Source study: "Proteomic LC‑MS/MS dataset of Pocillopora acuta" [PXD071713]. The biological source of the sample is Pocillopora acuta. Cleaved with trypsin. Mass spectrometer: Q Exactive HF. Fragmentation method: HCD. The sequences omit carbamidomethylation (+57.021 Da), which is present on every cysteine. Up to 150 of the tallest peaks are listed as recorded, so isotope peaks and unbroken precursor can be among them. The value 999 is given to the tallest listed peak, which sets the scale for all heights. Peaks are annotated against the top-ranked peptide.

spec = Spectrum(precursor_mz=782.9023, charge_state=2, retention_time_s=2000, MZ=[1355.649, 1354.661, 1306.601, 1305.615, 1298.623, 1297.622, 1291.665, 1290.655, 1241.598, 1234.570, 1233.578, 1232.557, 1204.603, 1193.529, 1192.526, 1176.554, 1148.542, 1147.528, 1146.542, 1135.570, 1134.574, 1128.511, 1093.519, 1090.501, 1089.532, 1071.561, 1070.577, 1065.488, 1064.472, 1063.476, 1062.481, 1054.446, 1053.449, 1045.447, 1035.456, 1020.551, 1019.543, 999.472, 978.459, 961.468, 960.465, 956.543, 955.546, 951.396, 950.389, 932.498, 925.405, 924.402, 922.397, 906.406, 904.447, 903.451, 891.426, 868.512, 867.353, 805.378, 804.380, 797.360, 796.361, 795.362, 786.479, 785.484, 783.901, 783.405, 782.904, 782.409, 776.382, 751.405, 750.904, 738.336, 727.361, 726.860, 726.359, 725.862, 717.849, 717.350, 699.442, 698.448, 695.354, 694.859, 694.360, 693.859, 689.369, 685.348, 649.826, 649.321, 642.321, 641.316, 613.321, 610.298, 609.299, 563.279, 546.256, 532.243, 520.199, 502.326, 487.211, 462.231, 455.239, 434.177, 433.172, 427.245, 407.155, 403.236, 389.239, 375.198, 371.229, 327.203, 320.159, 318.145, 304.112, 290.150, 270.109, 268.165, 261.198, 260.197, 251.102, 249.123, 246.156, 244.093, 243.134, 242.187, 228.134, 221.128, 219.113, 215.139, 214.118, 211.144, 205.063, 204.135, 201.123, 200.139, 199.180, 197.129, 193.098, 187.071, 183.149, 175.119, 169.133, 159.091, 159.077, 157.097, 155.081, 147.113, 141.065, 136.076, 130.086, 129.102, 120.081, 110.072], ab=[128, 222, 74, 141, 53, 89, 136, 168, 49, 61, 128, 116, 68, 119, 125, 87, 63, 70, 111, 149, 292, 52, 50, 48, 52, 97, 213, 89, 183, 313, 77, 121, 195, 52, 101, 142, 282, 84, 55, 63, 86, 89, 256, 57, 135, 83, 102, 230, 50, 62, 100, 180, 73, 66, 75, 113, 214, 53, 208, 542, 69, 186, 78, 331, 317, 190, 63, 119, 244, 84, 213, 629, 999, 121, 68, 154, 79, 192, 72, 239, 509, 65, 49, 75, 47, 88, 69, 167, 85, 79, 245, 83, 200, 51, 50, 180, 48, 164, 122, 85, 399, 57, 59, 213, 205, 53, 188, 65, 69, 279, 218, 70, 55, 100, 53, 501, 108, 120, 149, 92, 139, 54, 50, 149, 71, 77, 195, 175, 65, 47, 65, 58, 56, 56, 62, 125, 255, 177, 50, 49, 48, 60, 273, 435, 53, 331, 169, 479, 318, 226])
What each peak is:
  147.11 y1 +K
  260.20 y2 +L
  389.24 y3 +E
  502.33 y4 +I
  698.45 y6 +PV
  785.48 y7 +S
  1019.54 y9 +SM(+15.99)
  1134.57 y10 +N(+0.98)
  1297.62 y11 +Y
  649.32 y11++
  1354.66 y12 +G
  726.36 y13++ +P
  211.14 b2 +IP
  268.17 b3 +G
  546.26 b5 +YN(+0.98)
  867.35 b8 +SM(+15.99)S
  1063.48 b10 +PV
  1176.55 b11 +I
  1305.62 b12 +E
  129.10 y1-H2O
  130.09 y1-NH3
  242.19 y2-H2O
  371.23 y3-H2O
  868.51 y8-CH4SO
  955.55 y9-CH4SO
  1070.58 y10-CH4SO
  1290.66 y12-CH4SO
  694.36 y13-CH4SO++
  717.35 y13-H2O++
  999.47 b10-CH4SO
  1241.60 b12-CH4SO
  183.15 a2
  750.90 precursor-CH4SO++
  782.90 precursor++
  318.15 internal-PGY
  433.17 internal-PGYN(+0.98)
  136.08 imm Y
  261.20 y2 13C
  434.18 internal-PGYN(+0.98) 13C
  649.83 y11++ 13C
  694.86 y13-CH4SO++ 13C
  695.35 y13-CH4SO++ 13C2
  717.85 y13-H2O++ 13C
  726.86 y13++ 13C
  727.36 y13++ 13C2
  751.41 precursor-CH4SO++ 13C
  783.41 precursor++ 13C
  783.90 precursor++ 13C2
  956.54 y9-CH4SO 13C
  1020.55 y9 13C
  1064.47 b10 13C
  1135.57 y10 13C
  1291.67 y12-CH4SO 13C
  1298.62 y11 13C
Call: IPGYN(+0.98)SM(+15.99)SPVIELK 0.99
Formula: C70H113N15O23S | Calculated monoisotopic mass: 1563.7854 Da | Precursor mass error: +2.9 ppm | Explained intensity: 53% | Cleavages seen: 11 of 13 | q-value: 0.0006 | Observed mass: 1563.790 Da | Order not shown by the fragments: S6-M7, P9-V10